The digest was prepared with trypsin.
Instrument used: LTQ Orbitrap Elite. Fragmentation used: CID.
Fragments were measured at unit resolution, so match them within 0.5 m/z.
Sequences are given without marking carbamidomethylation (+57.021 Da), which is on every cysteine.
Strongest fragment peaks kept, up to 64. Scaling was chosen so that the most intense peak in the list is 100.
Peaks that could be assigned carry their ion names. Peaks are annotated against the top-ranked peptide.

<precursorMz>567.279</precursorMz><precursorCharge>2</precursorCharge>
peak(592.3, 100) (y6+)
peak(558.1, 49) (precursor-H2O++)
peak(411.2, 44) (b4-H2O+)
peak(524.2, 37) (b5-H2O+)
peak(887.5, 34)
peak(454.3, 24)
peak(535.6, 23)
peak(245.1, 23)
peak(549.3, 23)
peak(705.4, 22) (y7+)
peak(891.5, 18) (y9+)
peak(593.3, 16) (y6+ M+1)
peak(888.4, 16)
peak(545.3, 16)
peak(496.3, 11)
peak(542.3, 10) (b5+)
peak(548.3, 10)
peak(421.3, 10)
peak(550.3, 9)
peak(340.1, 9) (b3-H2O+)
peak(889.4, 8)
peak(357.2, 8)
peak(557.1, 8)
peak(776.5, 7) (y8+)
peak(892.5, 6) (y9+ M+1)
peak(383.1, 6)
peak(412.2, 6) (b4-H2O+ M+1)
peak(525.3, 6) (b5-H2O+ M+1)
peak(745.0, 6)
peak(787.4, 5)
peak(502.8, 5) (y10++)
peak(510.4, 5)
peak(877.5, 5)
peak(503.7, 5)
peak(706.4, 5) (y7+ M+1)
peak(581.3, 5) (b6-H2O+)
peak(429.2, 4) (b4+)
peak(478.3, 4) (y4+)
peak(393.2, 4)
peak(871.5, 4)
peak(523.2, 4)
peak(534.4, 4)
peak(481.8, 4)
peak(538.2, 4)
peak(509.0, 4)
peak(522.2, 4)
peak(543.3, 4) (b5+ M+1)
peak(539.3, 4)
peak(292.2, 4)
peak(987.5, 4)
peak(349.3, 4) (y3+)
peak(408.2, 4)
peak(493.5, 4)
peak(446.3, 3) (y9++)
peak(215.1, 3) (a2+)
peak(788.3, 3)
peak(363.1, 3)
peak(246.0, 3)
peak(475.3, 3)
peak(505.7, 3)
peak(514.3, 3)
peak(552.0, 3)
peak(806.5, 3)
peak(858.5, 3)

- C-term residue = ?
  Lysine, i.e. K.

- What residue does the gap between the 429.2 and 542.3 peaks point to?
  Spacing 113.1 -> leucine or isoleucine (L/I), residue mass 113.1.

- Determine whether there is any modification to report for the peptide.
  The answer is no.

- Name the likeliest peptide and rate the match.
  EIDALGGEMAK (99%)

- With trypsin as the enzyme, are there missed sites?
  Zero.

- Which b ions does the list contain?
  b4 and b5.

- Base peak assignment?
  The m/z 592.3 peak is y6+, meaning the last 6 residues (GGEMAK), charge 1+.

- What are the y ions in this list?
  y3, y4, y6, y7, y8, y9 and y10.